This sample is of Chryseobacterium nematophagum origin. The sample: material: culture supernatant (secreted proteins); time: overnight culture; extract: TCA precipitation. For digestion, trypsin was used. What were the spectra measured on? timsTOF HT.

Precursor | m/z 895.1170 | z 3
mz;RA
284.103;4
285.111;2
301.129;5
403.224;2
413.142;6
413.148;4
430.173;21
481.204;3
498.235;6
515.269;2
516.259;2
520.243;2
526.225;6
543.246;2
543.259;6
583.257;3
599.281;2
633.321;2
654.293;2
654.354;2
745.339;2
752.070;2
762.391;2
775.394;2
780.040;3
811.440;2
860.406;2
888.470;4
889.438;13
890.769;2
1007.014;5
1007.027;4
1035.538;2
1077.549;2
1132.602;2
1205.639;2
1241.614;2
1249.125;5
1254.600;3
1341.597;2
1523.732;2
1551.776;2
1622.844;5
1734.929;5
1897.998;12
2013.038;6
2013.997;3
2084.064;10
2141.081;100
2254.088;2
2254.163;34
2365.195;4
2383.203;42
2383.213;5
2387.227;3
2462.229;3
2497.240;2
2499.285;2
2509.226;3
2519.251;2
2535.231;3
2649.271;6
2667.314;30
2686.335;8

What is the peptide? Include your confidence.
WNEIGADYIVESTGLFLDKENAAK
Conf.: 0.99
Not ruled out: none close

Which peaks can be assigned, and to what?
- 284.103: b2-NH3
- 301.129: b2
- 403.224: y4
- 413.148: b3-NH3
- 430.173: b3
- 526.225: b4-NH3
- 543.259: b4
- 583.257: b5-NH3
- 654.293: b6-NH3
- 775.394: y7
- 811.440: y15 2+
- 888.470: y8
- 889.438: parent-NH3 3+
- 1007.014: y18 2+
- 1035.538: y9
- 1205.639: y11
- 1249.125: y23 2+
- 1734.929: y16
- 1897.998: y17
- 2013.038: y18
- 2084.064: y19
- 2141.081: y20
- 2254.163: y21
- 2365.195: y22-H2O
- 2383.203: y22
- 2497.240: y23
- 2519.251: b23-H2O

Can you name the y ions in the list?
y4, y7, y8, y9, y11, y15, y16, y17, y18, y19, y20, y21, y22 and y23.